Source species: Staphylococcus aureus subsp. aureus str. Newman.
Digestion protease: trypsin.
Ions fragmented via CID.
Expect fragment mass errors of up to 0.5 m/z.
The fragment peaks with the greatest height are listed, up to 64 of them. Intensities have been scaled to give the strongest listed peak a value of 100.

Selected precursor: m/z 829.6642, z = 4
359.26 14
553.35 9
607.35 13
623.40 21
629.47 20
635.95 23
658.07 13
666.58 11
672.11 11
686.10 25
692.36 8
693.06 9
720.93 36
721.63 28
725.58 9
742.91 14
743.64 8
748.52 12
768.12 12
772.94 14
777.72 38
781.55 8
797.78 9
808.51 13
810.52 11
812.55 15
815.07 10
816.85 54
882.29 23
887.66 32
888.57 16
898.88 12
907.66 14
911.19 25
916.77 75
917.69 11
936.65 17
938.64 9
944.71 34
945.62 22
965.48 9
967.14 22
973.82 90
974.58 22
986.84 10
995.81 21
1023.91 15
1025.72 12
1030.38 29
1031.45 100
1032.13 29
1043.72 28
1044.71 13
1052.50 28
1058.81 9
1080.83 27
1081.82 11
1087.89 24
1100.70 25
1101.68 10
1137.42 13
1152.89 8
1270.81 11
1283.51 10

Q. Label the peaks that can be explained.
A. 1031.45 = y27 3+, 973.82 = y17 2+, 916.77 = y16 2+, 777.72 = y14 2+, 720.93 = y13 2+, 944.71 = y7, 1030.38 = y18 2+, 1043.72 = y8, 1052.50 = b19 2+, 686.10 = b12 2+, 1100.70 = y9, 1087.89 = y19 2+, 882.29 = b15 2+, 945.62 = y7 M+1, 967.14 = b17 2+, 623.40 = b6, 629.47 = b11 2+, 1023.91 = b18 2+, 359.26 = y3, 1137.42 = b21 2+, 1044.71 = y8 M+1, 666.58 = y5, 1270.81 = y11, 1101.68 = y9 M+1, 1283.51 = y22 2+, 938.64 = b16 2+, 553.35 = y4, 781.55 = y6

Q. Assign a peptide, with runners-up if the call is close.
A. {"SHGDLIKDFEDINYDLGIGLGVYDIH(+57.02)SPR": 0.85}

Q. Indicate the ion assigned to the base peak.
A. Ion y27 3+ is the peak at m/z 1031.45: the last 27 residues (GDLIKDFEDINYDLGIGLGVYDIHSPR), charge 3+.

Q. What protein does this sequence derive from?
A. 5-methyltetrahydropteroyltriglutamate--homocysteine methyltransferase (metE, A6QE38), residues 658 to 686.

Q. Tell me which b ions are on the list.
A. b6, b11, b12, b15, b16, b17, b18, b19 and b21.

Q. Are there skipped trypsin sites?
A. 1 (after K7).